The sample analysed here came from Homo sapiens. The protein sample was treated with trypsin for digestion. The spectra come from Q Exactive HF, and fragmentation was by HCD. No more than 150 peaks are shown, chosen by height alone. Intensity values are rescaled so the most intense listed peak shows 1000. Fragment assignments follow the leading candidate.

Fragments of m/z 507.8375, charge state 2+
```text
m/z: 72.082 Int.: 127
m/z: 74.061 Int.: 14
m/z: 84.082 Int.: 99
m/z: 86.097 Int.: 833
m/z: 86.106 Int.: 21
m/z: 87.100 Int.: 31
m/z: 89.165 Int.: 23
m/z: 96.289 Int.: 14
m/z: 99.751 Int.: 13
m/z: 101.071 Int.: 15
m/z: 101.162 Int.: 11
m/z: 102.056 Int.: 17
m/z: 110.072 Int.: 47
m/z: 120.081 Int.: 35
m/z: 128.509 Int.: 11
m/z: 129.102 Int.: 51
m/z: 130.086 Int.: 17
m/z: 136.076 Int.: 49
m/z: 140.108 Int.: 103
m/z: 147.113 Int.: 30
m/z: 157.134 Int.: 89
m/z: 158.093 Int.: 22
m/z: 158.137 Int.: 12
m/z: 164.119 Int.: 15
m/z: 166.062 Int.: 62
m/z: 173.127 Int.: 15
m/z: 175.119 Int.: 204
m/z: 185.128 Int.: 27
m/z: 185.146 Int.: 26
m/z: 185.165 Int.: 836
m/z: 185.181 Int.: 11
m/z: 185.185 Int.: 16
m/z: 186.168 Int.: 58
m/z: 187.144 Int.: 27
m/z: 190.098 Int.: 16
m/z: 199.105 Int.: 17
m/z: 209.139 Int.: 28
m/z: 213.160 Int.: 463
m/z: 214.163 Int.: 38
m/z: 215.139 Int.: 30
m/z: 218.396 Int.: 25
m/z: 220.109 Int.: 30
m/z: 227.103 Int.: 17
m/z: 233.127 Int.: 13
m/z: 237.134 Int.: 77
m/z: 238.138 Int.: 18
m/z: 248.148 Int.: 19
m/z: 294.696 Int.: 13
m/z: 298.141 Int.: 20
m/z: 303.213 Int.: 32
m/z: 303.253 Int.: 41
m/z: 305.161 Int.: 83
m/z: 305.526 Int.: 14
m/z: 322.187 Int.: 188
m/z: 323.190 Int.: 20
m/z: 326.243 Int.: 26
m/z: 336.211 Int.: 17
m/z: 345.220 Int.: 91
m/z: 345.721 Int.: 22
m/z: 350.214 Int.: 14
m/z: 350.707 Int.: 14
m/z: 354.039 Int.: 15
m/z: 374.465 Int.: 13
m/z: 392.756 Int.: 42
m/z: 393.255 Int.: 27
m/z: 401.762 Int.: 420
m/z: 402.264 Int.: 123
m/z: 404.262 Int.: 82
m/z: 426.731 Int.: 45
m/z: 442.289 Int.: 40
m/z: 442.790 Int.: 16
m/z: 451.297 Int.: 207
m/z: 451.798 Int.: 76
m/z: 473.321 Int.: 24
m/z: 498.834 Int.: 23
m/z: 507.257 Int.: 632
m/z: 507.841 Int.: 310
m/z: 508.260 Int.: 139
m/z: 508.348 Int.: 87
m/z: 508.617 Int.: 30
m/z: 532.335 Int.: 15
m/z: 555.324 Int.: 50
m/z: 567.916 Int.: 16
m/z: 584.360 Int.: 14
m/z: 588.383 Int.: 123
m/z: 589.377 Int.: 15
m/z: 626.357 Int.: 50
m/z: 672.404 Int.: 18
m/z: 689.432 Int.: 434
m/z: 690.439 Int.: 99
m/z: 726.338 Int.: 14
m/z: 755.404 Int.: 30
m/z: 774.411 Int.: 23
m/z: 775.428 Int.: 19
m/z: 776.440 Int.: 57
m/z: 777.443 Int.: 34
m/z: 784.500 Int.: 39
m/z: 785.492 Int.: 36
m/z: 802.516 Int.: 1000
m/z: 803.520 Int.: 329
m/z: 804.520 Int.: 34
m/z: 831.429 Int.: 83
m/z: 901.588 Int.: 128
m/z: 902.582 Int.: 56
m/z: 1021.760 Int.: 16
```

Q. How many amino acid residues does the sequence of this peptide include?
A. 8 residues long.

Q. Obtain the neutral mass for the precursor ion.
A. Applying (m/z − 1.00728) × 2 yields 1013.660 Da.

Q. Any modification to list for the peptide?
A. Yes, it bears propionylation on K5.

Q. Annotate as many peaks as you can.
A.
* 175.12 = y1 +R
* 303.21 = y2 +K
* 404.26 = y3 +T
* 588.38 = y4 +K(prop)
* 294.70 = y4++
* 689.43 = y5 +T
* 345.22 = y5++
* 802.52 = y6 +L
* 401.76 = y6++
* 901.59 = y7 +V
* 451.30 = y7++
* 213.16 = b2 +IV
* 326.24 = b3 +L
* 158.09 = y1-NH3
* 672.40 = y5-NH3
* 336.21 = y5-H2O++
* 784.50 = y6-H2O
* 785.49 = y6-NH3
* 392.76 = y6-H2O++
* 442.29 = y7-H2O++
* 185.17 = a2
* 498.83 = parent-H2O++
* 507.84 = parent++
* 187.14 = int(LT-CO)
* 215.14 = int(LT)
* 72.08 = Imm-V
* 74.06 = Imm-T
* 84.08 = Imm-K-NH3
* 86.10 = Imm-L/I
* 87.10 = Imm-L/I isotope
* 186.17 = a2 isotope
* 214.16 = b2 isotope
* 345.72 = y5++ isotope
* 393.26 = y6-H2O++ isotope
* 402.26 = y6++ isotope
* 442.79 = y7-H2O++ isotope
* 451.80 = y7++ isotope
* 508.35 = parent++ isotope
* 690.44 = y5 isotope
* 803.52 = y6 isotope
* 804.52 = y6 2nd isotope

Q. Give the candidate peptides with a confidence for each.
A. IVLTK(prop)TKR (high, 90%)

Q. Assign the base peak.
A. m/z 802.516, ion y6, the last 6 residues (LTKTKR), charge 1+.

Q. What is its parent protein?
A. NudC domain-containing protein 2 (NUDCD2, Q8WVJ2), residues 87 to 94.

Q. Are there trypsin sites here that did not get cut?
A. Yes; the enzyme missed 1, after K7.